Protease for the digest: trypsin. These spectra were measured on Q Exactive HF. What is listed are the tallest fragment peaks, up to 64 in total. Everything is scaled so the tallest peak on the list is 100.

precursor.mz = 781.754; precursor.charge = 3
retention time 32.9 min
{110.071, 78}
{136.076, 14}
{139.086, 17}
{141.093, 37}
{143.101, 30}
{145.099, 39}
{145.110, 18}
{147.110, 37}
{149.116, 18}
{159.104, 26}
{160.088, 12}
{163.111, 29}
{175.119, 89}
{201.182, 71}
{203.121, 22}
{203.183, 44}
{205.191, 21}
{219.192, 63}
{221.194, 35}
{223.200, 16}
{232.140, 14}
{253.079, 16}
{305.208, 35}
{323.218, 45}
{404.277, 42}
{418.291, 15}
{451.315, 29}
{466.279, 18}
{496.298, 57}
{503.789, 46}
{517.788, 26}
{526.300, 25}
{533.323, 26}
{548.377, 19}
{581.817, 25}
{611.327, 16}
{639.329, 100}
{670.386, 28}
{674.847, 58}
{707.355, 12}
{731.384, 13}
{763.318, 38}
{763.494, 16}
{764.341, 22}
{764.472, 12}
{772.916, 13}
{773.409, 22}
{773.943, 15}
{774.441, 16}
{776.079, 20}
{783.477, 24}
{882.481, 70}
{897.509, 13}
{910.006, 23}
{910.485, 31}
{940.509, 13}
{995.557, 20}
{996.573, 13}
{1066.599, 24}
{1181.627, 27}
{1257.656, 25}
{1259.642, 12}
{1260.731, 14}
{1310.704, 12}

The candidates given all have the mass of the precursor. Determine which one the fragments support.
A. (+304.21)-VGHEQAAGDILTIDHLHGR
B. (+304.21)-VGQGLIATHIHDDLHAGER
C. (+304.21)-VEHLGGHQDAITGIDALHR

Option: C; peptide: (+304.21)-VEHLGGHQDAITGIDALHR. A count of matched b and y ions gives 3 for A, 3 for B and 17 for C.

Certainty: 99%
Ions assigned: [(110.07, "imm(H)"), (175.12, "y1"), (404.28, "b1"), (496.30, "y4"), (517.79, "b7(2+)"), (533.32, "b2"), (581.82, "b8(2+)"), (611.33, "y5"), (639.33, "b9(2+)"), (670.39, "b3"), (674.85, "b10(2+)"), (731.38, "b11(2+)"), (772.92, "b12-H2O(2+)"), (773.41, "b12-NH3(2+)"), (776.08, "parent-NH3(3+)"), (783.48, "b4"), (882.48, "y8"), (897.51, "b6"), (995.56, "y9"), (1066.60, "y10"), (1181.63, "y11"), (1259.64, "b9-H2O")]